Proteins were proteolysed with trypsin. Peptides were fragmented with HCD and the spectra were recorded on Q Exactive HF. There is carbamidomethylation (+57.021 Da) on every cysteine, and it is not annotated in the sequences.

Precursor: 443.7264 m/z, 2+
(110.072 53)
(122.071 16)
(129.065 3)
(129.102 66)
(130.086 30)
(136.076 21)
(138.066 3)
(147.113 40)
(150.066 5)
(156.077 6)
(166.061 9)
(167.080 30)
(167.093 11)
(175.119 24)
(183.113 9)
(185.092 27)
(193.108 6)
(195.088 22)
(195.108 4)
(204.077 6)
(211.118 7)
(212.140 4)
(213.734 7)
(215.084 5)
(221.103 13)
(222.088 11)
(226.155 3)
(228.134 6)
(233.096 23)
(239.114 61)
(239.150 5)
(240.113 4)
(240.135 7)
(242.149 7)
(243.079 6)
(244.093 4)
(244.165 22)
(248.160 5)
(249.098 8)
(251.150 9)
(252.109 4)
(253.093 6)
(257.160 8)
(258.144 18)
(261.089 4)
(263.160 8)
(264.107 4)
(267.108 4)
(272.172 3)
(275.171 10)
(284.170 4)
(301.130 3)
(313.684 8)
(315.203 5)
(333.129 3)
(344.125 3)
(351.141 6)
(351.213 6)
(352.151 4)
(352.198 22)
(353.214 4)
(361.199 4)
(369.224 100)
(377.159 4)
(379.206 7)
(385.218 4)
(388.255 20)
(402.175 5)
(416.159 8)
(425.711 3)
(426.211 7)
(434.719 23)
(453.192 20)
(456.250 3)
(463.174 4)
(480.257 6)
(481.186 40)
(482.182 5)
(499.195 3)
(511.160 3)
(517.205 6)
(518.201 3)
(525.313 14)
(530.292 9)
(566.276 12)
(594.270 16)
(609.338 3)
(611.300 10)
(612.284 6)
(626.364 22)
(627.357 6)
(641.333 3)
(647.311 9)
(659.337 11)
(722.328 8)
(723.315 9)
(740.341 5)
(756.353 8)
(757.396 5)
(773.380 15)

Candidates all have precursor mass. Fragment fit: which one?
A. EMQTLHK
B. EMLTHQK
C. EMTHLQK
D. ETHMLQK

C, peptide EMTHLQK.

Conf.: high, 99%
Matched peaks:
ion	m/z
y1-H2O	129.102
imm(H)	110.072
y1	147.113
b4-H2O	481.186
y1-NH3	130.086
a2	233.096
p-H2O²⁺	434.719
y5	626.364
internal THL	352.198
y3	388.255
y2-NH3	258.144
b5-H2O	594.270
y4	525.313
y2	275.171
b6-NH3	723.315
y4²⁺	263.160
b6-H2O	722.328
y2-H2O	257.160
y5²⁺	313.684
y6²⁺	379.206
b2-H2O	243.079
b5	612.284
internal THLQ	480.257
b6	740.341
y6	757.396
b2	261.089
b4	499.195
b3-H2O	344.125
y5-NH3	609.338